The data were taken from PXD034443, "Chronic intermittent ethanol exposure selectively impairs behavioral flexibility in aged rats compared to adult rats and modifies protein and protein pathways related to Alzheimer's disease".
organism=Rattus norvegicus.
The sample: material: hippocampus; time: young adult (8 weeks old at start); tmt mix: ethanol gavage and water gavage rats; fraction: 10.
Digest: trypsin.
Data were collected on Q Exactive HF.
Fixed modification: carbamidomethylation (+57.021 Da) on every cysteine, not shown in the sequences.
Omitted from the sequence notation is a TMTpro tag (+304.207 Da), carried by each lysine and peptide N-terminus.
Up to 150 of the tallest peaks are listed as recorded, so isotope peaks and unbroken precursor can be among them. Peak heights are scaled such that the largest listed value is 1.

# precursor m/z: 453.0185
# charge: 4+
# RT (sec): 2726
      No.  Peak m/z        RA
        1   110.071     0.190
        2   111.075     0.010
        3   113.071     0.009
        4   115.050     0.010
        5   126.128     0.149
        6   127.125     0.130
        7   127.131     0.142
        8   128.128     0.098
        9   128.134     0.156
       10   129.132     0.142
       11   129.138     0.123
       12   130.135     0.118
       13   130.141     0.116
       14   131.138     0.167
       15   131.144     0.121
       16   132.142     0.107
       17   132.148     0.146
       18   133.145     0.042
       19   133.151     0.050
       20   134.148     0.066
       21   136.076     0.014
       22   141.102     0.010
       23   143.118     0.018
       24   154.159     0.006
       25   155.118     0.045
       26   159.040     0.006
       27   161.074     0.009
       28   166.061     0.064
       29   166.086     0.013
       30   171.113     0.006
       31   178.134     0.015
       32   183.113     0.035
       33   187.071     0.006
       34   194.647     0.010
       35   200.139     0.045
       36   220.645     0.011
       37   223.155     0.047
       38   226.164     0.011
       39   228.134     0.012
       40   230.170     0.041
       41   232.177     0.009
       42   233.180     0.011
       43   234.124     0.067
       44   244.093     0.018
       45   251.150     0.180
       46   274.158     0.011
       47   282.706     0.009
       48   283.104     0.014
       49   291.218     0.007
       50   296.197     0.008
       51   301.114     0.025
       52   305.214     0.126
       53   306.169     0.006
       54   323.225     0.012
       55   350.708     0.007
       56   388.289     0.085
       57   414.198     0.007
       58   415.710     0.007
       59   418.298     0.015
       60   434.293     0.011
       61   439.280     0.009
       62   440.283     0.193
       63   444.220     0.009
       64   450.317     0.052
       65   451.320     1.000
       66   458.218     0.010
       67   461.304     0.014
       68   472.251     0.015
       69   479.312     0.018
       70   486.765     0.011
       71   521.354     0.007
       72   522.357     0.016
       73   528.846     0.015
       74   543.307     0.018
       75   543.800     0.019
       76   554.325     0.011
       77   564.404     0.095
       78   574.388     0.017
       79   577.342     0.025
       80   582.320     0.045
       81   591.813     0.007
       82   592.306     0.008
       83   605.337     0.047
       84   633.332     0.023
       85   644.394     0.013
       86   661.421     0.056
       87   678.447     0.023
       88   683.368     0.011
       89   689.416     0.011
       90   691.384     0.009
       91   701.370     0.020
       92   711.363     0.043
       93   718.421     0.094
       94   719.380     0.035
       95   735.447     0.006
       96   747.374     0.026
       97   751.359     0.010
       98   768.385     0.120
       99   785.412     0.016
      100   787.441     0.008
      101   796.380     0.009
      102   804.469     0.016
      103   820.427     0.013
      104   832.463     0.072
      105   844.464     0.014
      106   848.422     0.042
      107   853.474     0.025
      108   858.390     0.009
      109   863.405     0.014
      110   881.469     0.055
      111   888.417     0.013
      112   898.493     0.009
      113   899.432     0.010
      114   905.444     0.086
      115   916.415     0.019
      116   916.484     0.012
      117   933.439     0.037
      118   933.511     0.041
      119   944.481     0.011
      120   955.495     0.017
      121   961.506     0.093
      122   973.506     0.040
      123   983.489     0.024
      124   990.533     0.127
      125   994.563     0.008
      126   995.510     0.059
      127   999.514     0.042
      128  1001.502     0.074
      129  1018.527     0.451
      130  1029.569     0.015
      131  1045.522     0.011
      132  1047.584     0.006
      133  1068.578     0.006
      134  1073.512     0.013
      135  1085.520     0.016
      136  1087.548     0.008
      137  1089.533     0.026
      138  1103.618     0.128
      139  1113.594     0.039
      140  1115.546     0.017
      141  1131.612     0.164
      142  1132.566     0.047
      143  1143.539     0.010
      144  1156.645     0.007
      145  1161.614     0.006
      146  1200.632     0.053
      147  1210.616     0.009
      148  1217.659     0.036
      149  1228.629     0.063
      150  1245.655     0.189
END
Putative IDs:
* LHYNEGLNIK - 99%
PTMs: only the fixed ones | Molecular formula: C70[13C]14H135N17[15N]4O22 | Theoretical neutral mass: 1808.0442 Da | Explained intensity: 68% | Backbone bonds with an ion: 8 of 9 | Observed mass: 1808.045 Da | Residues whose order the peaks leave open: H2-Y3
Ions assigned: 451.320: y1, 226.164: y1++, 564.404: y2, 282.706: y2++, 678.447: y3, 418.298: b1, 718.421: b3, 832.463: b4, 961.506: b5, 1018.527: b6, 1131.612: b7, 1245.655: b8, 434.293: y1-NH3, 661.421: y3-NH3, 350.708: b3-H2O++, 944.481: b5-NH3, 472.251: b5-H2O++, 1001.502: b6-NH3, 1113.594: b7-H2O, 1228.629: b8-NH3, 804.469: a4, 933.511: a5, 990.533: a6, 1103.618: a7, 1217.659: a8, 143.118: int(GL-CO), 171.113: int(GL), 187.071: int(EG), 200.139: int(LN-CO), 228.134: int(LN), 244.093: int(NE), 283.104: int(NEG-H2O), 301.114: int(NEG), 414.198: int(NEGL), 110.071: H immonium, 136.076: Y immonium, 305.214: whole tag, 126.128: tag reporter, 127.125: tag reporter, 127.131: tag reporter, 128.128: tag reporter, 128.134: tag reporter, 129.132: tag reporter, 129.138: tag reporter, 130.135: tag reporter, 130.141: tag reporter, 131.138: tag reporter, 131.144: tag reporter, 132.142: tag reporter, 132.148: tag reporter, 133.145: tag reporter, 133.151: tag reporter, 134.148: tag reporter, 111.075: H immonium iso1